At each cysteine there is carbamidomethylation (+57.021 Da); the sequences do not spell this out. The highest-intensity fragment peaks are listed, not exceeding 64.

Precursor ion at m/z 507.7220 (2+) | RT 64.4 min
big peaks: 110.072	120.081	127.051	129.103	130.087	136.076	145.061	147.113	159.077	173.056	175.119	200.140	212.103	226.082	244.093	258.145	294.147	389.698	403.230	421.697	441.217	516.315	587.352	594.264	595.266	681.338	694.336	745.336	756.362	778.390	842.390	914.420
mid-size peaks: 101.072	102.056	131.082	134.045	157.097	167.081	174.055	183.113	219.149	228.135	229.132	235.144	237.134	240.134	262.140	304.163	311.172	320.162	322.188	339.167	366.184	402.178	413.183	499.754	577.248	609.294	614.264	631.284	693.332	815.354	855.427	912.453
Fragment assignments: {"421.70": "y6++", "129.10": "y1-H2O+", "120.08": "imm(F)", "389.70": "y6-CH4SO++", "147.11": "y1+", "745.34": "y5+", "294.15": "y2+", "130.09": "y1-NH3+", "173.06": "b2+", "778.39": "y6-CH4SO+", "842.39": "y6+", "441.22": "y3+", "145.06": "a2+", "681.34": "y5-CH4SO+", "402.18": "PNW(+3.99) internal", "631.28": "y4+", "413.18": "y6-NH3++", "614.26": "y4-NH3+"}
First choice: GDPNW(+3.99)FM(+15.99)K
Certainty: probable
Also possible: none in contention
Modified residues: oxidation to kynurenine on W5 and oxidation on M7; Mass error: +1.8 ppm; Cleavages seen: 6 of 7; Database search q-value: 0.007; Taxon: Homo sapiens; Order not shown by the fragments: G1-D2

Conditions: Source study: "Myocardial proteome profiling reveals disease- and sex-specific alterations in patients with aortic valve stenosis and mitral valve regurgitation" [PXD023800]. In terms of species, the sample is from Homo sapiens. Left ventricular myocardial biopsies from patients with aortic valve stenosis, mitral valve regurgitation and healthy donor hearts were profiled by label-free proteomics to find disease- and sex-specific protein changes. Individual samples were measured on an Orbitrap Fusion, and a pooled reference peptide mix from all groups was measured on a Q Exactive HF-X. Conditions of this sample: run type: pooled QC; method: Q Exactive HF-X, label-free data-dependent acquisition, unfractionated. Protein cleavage by trypsin. Method used for fragmentation: HCD.